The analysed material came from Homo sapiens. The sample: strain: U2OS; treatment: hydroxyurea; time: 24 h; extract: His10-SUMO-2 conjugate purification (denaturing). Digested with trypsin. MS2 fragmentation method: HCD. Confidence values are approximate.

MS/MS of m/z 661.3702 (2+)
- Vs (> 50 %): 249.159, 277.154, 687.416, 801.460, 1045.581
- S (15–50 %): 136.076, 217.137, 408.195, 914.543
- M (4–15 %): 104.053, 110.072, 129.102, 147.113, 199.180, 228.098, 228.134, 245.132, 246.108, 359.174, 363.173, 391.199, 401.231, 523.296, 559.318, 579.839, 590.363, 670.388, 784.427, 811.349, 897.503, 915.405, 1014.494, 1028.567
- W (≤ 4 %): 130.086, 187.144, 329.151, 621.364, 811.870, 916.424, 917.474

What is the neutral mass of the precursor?
1320.726 Da; that is (m/z − 1.00728) times 2.

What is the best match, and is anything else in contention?
YIMLNPSSRIK (confidence 99%)

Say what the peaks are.
104.053: immonium M
129.102: y1-H2O
130.086: y1-NH3
136.076: immonium Y
147.113: y1
217.137: internal-IM-CO
228.134: internal-LN
245.132: internal-IM
249.159: a2
277.154: b2
359.174: internal-MLN
401.231: y7(2+)
408.195: b3
523.296: y9(2+)
579.839: y10(2+)
590.363: y5
670.388: y6-NH3
687.416: y6
784.427: y7-NH3
801.460: y7
914.543: y8
1028.567: y9-NH3
1045.581: y9

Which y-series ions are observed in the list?
y1, y5, y6, y7, y8, y9 and y10.

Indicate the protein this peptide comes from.
DNA topoisomerase 1 (TOP1, P11387), residues 426 to 436.

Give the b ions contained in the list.
b2 and b3.